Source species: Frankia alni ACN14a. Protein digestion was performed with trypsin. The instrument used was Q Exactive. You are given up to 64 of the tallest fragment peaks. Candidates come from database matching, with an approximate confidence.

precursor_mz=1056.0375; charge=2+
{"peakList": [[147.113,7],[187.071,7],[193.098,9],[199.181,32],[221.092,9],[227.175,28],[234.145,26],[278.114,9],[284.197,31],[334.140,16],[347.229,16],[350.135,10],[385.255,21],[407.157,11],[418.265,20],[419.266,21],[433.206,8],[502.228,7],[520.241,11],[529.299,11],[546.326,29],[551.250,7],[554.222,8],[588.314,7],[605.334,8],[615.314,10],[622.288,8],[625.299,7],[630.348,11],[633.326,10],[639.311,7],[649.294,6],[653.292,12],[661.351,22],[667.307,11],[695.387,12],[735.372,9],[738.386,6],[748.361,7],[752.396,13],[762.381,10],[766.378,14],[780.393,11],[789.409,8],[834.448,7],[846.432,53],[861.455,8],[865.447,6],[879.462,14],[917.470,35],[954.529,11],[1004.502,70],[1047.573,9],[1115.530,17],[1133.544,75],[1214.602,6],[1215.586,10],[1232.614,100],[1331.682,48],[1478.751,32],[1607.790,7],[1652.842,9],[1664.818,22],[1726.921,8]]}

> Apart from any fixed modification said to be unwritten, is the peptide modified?
Modifications to report: none.

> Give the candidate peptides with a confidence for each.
{"LLGYGEFVVESAGQDQALSK": "99%"}

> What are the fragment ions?
y1: 147.11
y2: 234.15
y3: 347.23
y4: 418.27
y5: 546.33
y6: 661.35
y7: 789.41
y8: 846.43
y9: 917.47
y10: 1004.50
y11: 1133.54
y12: 1232.61
y13: 1331.68
y14: 1478.75
y15: 1607.79
y16: 1664.82
b2: 227.18
b3: 284.20
b6: 633.33
b7: 780.39
b8: 879.46
y5-NH3: 529.30
y11-H2O: 1115.53
y12-H2O: 1214.60
y12-NH3: 1215.59
b6-H2O: 615.31
b7-H2O: 762.38
b8-H2O: 861.46
a2: 199.18
a6: 605.33
a7: 752.40
int(GE): 187.07
int(GY-CO): 193.10
int(GY): 221.09
int(GYG): 278.11
int(GEF): 334.14
int(YGE): 350.14
int(GYGE): 407.16
int(GEFV): 433.21